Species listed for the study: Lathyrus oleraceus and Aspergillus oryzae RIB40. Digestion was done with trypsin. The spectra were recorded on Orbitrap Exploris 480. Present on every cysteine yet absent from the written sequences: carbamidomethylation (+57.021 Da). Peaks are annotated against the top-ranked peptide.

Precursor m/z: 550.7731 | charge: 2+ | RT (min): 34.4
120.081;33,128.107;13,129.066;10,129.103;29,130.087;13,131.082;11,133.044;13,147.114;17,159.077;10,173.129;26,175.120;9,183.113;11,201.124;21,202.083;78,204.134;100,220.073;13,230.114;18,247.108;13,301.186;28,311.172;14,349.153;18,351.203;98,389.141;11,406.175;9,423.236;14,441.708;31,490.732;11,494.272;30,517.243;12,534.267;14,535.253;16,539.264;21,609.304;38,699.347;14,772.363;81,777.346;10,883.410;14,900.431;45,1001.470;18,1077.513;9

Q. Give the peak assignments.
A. {"y(1) +R": 175.120, "y(3) +TF": 423.236, "y(4) +A": 494.272, "y(5) +D": 609.304, "y(6) +Y": 772.363, "y(7) +Q": 900.431, "y(8) +T": 1001.470, "b(2) +VT": 201.124, "y(7)-H2O++": 441.708, "b(2)-H2O": 183.113, "b(3)-H2O": 311.172, "a(2)": 173.129, "a(3)": 301.186, "internal TQ": 230.114, "immonium F": 120.081}

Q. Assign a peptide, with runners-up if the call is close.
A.
- VTQYDATFR 0.99

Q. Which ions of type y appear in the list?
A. y1, y3, y4, y5, y6, y7 and y8.

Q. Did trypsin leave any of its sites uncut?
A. There are none.